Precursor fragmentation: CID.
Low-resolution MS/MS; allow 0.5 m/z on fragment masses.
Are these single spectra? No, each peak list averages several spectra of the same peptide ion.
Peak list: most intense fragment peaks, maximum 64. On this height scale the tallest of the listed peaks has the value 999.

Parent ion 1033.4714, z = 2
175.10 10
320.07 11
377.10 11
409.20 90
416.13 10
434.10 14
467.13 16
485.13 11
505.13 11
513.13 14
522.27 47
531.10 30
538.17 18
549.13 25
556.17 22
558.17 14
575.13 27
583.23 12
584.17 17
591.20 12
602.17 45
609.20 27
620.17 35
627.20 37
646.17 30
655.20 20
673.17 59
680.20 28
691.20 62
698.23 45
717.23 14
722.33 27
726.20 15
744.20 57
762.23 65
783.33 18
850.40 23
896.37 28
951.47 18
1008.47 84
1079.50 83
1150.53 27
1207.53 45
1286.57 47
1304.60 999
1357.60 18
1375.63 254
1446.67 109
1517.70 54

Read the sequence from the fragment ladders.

Taking the precursor at m/z 1033.4714 with its charge of 2+, we get a neutral mass of 2064.928 Da.

y series (read from the C-terminus; start 19.018, water plus a proton):
y1 175.10: +156.08 = R
y? 409.20: +234.10 = a stretch that the mass alone does not identify
y? 522.27: +113.07 = L/I
y? 722.33: +200.06 = a gap, perhaps A + E, or C + P, or L/I + S, or T + V
y? 850.40: +128.07 = K/Q
y? 951.47: +101.07 = T
y? 1008.47: +57.00 = G
y? 1079.50: +71.03 = A
y? 1150.53: +71.03 = A
y? 1207.53: +57.00 = G
y? 1304.60: +97.07 = P
y? 1375.63: +71.03 = A
y? 1446.67: +71.04 = A
y? 1517.70: +71.03 = A
Last y -> MH+ (whole peptide): 548.24 = a stretch that the mass alone does not identify

b series, N-terminal residue first, counted from a proton (1.007):
b? 320.07: +319.06 = a gap, perhaps R + Y
b? 377.10: +57.03 = G
b? 434.10: +57.00 = G
b? 549.13: +115.03 = D
b? 620.17: +71.04 = A
b? 691.20: +71.03 = A
b? 762.23: +71.03 = A

Combined: {319.06}GGDAAAPGAAGT(K/Q){200.06}L{234.10}R. These steps give only the mass of each gap. L = Leu or Ile.

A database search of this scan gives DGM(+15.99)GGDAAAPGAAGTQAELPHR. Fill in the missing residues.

The gap of 319.06 is DGM(+15.99), calculated 319.084.
The gap of 200.06 is AE, calculated 200.080.
The gap of 234.10 is PH, calculated 234.112.
The peptide's calculated mass is 2064.928 Da.

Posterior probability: 0.99
Peak assignments:
175.10 y1
409.20 y3
522.27 y4
722.33 y6
850.40 y7
951.47 y8
1008.47 y9
1079.50 y10
1150.53 y11
1207.53 y12
1304.60 y13
1375.63 y14
1446.67 y15
1517.70 y16
320.07 b3
377.10 b4
434.10 b5
549.13 b6
620.17 b7
691.20 b8
762.23 b9
1286.57 y13-H2O
1357.60 y14-H2O
531.10 b6-H2O
602.17 b7-H2O
673.17 b8-H2O
744.20 b9-H2O